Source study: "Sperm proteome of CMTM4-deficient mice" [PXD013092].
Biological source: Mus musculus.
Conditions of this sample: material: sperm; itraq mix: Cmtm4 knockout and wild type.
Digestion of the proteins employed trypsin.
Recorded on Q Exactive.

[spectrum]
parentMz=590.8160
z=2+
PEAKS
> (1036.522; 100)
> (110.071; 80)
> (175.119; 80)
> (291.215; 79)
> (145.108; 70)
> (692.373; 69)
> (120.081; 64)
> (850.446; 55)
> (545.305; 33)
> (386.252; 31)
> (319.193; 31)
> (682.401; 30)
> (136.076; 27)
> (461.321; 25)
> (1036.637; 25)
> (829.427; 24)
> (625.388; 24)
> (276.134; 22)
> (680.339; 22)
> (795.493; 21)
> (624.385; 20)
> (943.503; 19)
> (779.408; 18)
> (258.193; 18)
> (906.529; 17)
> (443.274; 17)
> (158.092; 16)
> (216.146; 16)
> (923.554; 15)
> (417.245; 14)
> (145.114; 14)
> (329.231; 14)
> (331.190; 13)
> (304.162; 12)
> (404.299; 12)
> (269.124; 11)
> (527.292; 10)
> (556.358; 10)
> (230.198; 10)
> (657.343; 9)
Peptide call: (+144.10)-WAVSSVMTR
ID confidence: very strong, 99%
Formula: C49[13C]3H85N14[15N]O14S
Precursor error: -1.5 ppm
Intensity explained: 24%
Bond coverage: 4 of 8
Species: Mus musculus
Precursor neutral mass: 1179.617 Da
Residues the ladder does not order: S4-T8
Peak assignments: 145.108 = tag ion | 158.092 = y1-NH3 | 175.119 = y1 | 331.190 = b1 | 657.343 = b5-H2O | 680.339 = y6 | 779.408 = y7 | 850.446 = y8